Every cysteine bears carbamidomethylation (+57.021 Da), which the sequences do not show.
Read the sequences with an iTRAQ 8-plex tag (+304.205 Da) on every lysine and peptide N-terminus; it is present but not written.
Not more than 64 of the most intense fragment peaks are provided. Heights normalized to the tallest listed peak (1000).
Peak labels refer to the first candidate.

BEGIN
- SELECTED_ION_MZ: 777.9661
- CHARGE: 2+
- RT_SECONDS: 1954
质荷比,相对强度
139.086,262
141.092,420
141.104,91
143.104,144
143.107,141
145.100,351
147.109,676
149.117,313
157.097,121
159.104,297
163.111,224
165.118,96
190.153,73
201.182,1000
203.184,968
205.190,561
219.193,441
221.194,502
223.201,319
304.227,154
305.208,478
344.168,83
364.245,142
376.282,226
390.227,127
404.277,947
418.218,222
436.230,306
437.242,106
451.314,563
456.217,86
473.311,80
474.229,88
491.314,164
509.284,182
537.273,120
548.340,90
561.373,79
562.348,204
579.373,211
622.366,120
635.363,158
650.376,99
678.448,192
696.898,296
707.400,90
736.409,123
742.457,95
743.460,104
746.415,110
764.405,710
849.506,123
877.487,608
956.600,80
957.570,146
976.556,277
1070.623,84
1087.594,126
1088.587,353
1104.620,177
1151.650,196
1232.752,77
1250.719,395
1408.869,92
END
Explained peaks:
* 376.282 = a1
* 404.277 = b1
* 451.314 = y1
* 491.314 = b2
* 562.348 = y2-NH3
* 579.373 = y2
* 635.363 = b4
* 678.448 = y3
* 736.409 = a5
* 764.405 = b5
* 877.487 = b6
* 976.556 = b7
* 1087.594 = b8-NH3
* 1104.620 = b8
* 1151.650 = y8
Ranking:
1. VSGSELVQK [99%]
Elemental formula: C54[13C]14H119N17[15N]2O21
Precursor mass error: -4.0 ppm
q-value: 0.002
Source protein: 26S proteasome regulatory subunit 8 (PSMC5, A0A452FDX2)
Taxon: Capra hircus
Measured neutral mass: 1553.918 Da
Stretches of unproven order: G3-S4

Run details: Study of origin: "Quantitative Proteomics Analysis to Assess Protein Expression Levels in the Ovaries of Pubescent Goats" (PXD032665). This one is from Capra hircus. Sample conditions: strain: Anhui white goat; material: ovary; itraq mix: prepubertal and pubertal ovaries. Proteins were subjected to digestion with trypsin. Acquisition was done on Q Exactive HF.